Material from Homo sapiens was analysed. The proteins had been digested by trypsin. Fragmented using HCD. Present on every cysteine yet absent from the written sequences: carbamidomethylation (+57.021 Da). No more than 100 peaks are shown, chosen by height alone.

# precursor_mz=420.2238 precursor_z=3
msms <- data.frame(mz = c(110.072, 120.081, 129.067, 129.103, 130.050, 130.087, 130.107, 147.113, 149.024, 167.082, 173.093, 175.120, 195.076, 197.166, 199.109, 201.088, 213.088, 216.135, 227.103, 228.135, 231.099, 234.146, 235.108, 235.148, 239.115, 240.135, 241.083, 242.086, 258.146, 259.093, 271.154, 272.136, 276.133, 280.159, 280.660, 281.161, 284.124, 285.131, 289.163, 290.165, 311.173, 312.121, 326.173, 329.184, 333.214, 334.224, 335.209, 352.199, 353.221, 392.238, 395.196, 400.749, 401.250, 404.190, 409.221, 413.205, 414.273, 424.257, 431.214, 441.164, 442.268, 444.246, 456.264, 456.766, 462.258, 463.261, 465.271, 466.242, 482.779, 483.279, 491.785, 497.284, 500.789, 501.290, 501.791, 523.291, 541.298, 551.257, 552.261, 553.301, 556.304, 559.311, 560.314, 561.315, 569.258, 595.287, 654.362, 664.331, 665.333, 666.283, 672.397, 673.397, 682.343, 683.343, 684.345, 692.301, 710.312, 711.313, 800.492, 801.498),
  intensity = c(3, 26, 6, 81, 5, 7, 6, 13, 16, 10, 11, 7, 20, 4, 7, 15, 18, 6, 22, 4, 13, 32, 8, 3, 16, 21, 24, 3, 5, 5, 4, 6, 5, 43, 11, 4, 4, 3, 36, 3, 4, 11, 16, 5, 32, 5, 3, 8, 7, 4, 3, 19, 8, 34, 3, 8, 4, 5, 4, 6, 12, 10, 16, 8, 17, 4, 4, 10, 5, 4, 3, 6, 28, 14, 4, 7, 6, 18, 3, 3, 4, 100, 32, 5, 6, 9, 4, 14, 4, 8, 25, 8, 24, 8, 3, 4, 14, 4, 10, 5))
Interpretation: EEAEKLPEVSK - high
Molecular formula: C54H91N13O21; Mass error: +3.4 ppm; Matched intensity: 68%; Cleavages seen: 9 of 10; Observed mass: 1257.650 Da; Order taken from the database: none
Peak assignments:
ion	m/z
y5+	559.311
y1-H2O+	129.103
y5++	280.159
y3+	333.214
y2+	234.146
y5+ 13C	560.314
y9++	500.789
y6+	672.397
b6-H2O+	682.343
b2-H2O+	241.083
int(PE)	227.103
int(EK-H2O)	240.135
y7++	400.749
y4+	462.258
y8-H2O++	456.264
int(PEV)	326.173
int(EA)	201.088
y9++ 13C	501.290
a2+	231.099
y1+	147.113
int(AEKL)	442.268
b3-H2O+	312.121
y5++ 13C	280.660
int(EA-CO)	173.093
y7+	800.492
y4-H2O+	444.246
int(PEVS)	413.205
y8-H2O++ 13C	456.766
b6-H2O+ 13C	683.343
y6+ 13C	673.397
y7++ 13C	401.250
y1-NH3+	130.087
int(PE-CO)	199.109
y2-H2O+	216.135
b5-H2O+	569.258
b4-H2O+	441.164
y1-H2O+ 13C	130.107
y5-H2O+	541.298
int(AEK)	329.184
int(EK)	258.146
y7+ 13C	801.498
y5+ 13C2	561.315
b2+	259.093
y10-H2O++	556.304
int(AEK-H2O)	311.173
y8++	465.271
y5-H2O++	271.154
y9++ 13C2	501.791
y7-NH3++	392.238
y5++ 13C2	281.161
y4+ 13C	463.261
y2+ 13C	235.148
b5-H2O++	285.131
b2-H2O+ 13C	242.086
y9-H2O++	491.785
b6-H2O+ 13C2	684.345